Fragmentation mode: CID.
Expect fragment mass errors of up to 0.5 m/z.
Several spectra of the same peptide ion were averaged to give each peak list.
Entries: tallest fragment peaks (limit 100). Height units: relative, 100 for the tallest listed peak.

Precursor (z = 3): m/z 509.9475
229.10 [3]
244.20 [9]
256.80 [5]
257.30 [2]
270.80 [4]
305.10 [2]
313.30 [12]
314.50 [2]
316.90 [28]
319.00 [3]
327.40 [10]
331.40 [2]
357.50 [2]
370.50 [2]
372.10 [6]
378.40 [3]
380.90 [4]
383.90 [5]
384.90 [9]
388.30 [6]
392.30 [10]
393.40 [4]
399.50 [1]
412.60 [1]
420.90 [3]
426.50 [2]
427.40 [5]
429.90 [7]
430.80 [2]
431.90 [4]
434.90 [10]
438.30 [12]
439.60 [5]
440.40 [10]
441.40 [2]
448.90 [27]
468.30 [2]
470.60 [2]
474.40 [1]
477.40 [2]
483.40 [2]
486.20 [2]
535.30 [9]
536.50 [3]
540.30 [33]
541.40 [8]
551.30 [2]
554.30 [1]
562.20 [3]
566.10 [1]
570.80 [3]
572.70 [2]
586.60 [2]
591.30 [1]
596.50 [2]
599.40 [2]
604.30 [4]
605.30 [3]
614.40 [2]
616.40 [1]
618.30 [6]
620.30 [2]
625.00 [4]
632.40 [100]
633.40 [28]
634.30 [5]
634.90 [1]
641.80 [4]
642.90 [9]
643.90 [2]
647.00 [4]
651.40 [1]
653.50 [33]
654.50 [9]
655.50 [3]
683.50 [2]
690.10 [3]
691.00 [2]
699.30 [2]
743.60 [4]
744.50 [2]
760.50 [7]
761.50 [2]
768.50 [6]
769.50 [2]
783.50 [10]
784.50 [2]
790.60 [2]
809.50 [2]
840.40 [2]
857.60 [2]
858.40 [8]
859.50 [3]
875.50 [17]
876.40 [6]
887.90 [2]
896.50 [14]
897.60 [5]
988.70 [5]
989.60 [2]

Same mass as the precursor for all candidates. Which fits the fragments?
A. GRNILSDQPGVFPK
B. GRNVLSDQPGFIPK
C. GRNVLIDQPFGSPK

It's C: GRNVLIDQPFGSPK. Ion types: b and y; matched: 9 for A, 13 for B and 25 for C.

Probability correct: 0.99
Peak identities: 244.20 is y2 | 313.30 is y3-H2O | 316.90 is y6 2+ | 327.40 is b6 2+ | 384.90 is b7 2+ | 388.30 is y4 | 427.40 is b4 | 438.30 is y8 2+ | 448.90 is b8 2+ | 535.30 is y5 | 540.30 is b5 | 541.40 is b5 isotope | 551.30 is y10 2+ | 599.40 is b11 2+ | 614.40 is y6-H2O | 632.40 is y6 | 633.40 is y6 isotope | 642.90 is b12 2+ | 653.50 is b6 | 654.50 is b6 isotope | 760.50 is y7 | 761.50 is y7 isotope | 768.50 is b7 | 769.50 is b7 isotope | 875.50 is y8 | 876.40 is y8 isotope | 896.50 is b8 | 897.60 is b8 isotope